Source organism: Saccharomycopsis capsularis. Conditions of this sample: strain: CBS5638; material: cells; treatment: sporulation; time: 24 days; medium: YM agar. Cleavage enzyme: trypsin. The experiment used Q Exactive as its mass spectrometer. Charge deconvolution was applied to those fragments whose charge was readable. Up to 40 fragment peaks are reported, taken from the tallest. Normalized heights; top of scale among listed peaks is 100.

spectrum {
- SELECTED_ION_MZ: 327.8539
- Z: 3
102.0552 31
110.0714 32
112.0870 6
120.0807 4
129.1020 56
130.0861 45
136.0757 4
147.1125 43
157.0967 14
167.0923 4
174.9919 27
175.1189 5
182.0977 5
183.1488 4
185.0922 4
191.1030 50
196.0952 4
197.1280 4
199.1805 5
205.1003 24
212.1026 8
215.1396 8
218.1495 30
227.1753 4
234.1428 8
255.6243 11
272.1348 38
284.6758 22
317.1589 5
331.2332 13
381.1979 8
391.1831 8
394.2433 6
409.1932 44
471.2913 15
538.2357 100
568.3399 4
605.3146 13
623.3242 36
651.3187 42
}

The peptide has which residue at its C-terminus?
Lysine (K).

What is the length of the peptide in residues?
The peptide has 8 residues.

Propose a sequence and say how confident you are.
1) RDHEILAK: 99%

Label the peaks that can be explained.
ion	m/z
imm E	102.0552
imm H	110.0714
imm R-NH3	112.0870
y1-H2O	129.1020
y1-NH3	130.0861
y1	147.1125
b3-H2O²⁺	196.0952
int IL-CO	199.1805
b3²⁺	205.1003
y2	218.1495
int IL	227.1753
b2	272.1348
b5-H2O²⁺	317.1589
y3	331.2332
a3	381.1979
b3-H2O	391.1831
b3	409.1932
b4	538.2357
a5	623.3242
b5	651.3187

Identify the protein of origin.
Hsp10 protein (DASC09_005420, A0AAV5QEZ1, Saccharomycopsis crataegensis), residues 94 to 101.

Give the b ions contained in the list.
b2, b3, b4 and b5.

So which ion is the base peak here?
m/z 538.2357 corresponds to b4, i.e. the first 4 residues (RDHE), charge 1+.

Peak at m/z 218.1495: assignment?
It is y2 at m/z 218.1495: the last 2 residues (AK), charge 1+.